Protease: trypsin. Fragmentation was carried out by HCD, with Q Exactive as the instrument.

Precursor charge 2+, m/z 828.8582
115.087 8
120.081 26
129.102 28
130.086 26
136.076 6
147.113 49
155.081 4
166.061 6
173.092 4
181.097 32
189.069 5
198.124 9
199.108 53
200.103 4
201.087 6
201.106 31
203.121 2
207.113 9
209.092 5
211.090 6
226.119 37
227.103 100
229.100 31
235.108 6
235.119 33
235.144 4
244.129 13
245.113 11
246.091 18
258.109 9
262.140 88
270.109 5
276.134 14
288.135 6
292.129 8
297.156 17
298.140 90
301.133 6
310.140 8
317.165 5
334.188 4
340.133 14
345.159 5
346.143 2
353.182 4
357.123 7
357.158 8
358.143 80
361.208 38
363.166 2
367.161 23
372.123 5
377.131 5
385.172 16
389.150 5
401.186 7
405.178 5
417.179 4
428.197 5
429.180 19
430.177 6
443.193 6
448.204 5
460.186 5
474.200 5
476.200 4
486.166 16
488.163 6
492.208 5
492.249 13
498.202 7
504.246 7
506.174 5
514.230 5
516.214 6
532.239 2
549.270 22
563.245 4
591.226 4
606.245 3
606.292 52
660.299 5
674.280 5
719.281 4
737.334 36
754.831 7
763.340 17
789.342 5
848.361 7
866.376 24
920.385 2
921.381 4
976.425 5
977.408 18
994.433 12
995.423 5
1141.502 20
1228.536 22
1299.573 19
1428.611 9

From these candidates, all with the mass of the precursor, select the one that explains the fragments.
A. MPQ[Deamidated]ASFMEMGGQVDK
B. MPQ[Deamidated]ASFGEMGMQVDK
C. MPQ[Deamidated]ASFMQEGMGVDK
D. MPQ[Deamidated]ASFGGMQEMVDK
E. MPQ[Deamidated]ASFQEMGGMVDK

Option E. Counting the matched b and y ions gives 13 for A, 13 for B, 15 for C, 14 for D and 19 for E.

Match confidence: 99%
Peaks accounted for: 120.081 [imm(F)]; 129.102 [y1-H2O]; 130.086 [y1-NH3]; 147.113 [y1]; 173.092 [int(Q[Deamidated]A-CO)]; 189.069 [int(MG)]; 199.108 [int(PQ[Deamidated]-CO)]; 201.087 [int(Q[Deamidated]A)]; 201.106 [a2]; 207.113 [int(SF-CO)]; 211.090 [b2-H2O]; 227.103 [int(PQ[Deamidated])]; 229.100 [b2]; 235.108 [int(SF)]; 244.129 [y2-H2O]; 245.113 [y2-NH3]; 246.091 [int(MGG)]; 258.109 [int(QE)]; 262.140 [y2]; 276.134 [int(FQ)]; 298.140 [int(PQ[Deamidated]A)]; 340.133 [b3-H2O]; 345.159 [int(GGMV)]; 346.143 [int(MVD)]; 358.143 [b3]; 361.208 [y3]; 363.166 [int(SFQ)]; 377.131 [int(MGGM)]; 385.172 [int(PQ[Deamidated]AS)]; 389.150 [int(QEM)]; 401.186 [a4]; 405.178 [int(FQE)]; 429.180 [b4]; 492.208 [int(SFQE)]; 492.249 [y4]; 498.202 [b5-H2O]; 516.214 [b5]; 532.239 [y5-NH3]; 549.270 [y5]; 606.292 [y6]; 660.299 [int(PQ[Deamidated]ASFQ)]; 737.334 [y7]; 763.340 [y14++]; 848.361 [y8-H2O]; 866.376 [y8]; 920.385 [b8]; 976.425 [y9-H2O]; 977.408 [y9-NH3]; 994.433 [y9]; 1141.502 [y10]; 1228.536 [y11]; 1299.573 [y12]; 1428.611 [y13]